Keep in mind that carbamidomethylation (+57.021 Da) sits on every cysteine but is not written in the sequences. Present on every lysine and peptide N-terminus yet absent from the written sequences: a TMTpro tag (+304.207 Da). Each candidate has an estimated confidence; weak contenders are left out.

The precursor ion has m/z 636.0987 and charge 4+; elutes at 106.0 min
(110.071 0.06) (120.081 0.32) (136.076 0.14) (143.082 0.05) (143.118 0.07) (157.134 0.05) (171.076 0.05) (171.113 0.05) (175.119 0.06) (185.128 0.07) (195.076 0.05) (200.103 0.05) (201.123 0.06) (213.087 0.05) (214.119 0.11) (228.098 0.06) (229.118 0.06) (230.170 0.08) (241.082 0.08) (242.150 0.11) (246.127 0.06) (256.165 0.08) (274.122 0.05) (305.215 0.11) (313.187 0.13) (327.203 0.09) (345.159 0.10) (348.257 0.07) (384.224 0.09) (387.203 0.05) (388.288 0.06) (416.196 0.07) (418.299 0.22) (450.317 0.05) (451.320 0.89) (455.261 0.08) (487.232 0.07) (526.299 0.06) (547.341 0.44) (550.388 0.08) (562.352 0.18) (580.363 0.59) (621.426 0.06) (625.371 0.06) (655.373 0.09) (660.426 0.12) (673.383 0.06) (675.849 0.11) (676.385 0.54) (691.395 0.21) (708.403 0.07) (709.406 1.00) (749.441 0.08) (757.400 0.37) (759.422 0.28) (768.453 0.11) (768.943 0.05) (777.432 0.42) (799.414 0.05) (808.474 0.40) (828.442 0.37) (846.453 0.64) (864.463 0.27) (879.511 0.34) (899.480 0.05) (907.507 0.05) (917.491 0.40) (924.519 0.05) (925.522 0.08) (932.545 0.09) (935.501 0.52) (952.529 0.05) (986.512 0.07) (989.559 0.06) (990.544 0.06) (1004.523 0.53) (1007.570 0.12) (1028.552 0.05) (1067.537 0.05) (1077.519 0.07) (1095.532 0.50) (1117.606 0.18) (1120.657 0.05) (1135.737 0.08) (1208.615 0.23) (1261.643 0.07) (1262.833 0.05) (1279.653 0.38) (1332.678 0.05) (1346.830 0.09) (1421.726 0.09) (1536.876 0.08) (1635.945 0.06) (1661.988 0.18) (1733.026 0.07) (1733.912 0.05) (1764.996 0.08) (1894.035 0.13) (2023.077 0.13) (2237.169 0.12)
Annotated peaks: y1 (451.320); y2 (580.363); y3 (709.406); y4 (808.474); y5 (879.511); y6 (1007.570); y7 (1120.657); b1 (418.299); b2 (547.341); b3 (676.385); b4 (777.432); b5 (864.463); b6 (935.501); b7 (1095.532); b8 (1208.615); b9 (1279.653); b11 (1421.726); b14 (1733.912); y2-H2O (562.352); y3-H2O (691.395); y6-H2O (989.559); y6-NH3 (990.544); b4-H2O (759.422); b5-H2O (846.453); b6-H2O (917.491); b7-H2O (1077.519); b9-H2O (1261.643); b10-H2O (1332.678); a4 (749.441); a6 (907.507); a7 (1067.537); int AA (143.082); int AV-CO (143.118); int LA-CO (157.134); int AV (171.113); int LA (185.128); int QA (200.103); int VE-CO (201.123); int AAA (214.119); int VE (229.118); int LQ (242.150); int CL-CO (246.127); int LAA (256.165); int CL (274.122); int ALQ (313.187); int LAAA (327.203); int ACL (345.159); int AALQ (384.224); int ACLA (416.196); cleaved tag (305.215)
Matches:
1. LEETSACLAAALQAVEEK, probability 99%
Monoisotopic mass: 2540.3653 Da
From protein: Caskin-1 (Caskin1, Q8VHK2)
Organism: Rattus norvegicus
Observed mass: 2540.366 Da
Order not fixed by the main ion series: none

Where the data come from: Source species: Rattus norvegicus. Sample details: material: hippocampus; time: young adult (8 weeks old at start); tmt mix: ethanol gavage and water gavage rats; fraction: 4. Enzymatic digestion was performed using trypsin. The peptides were measured on Q Exactive HF.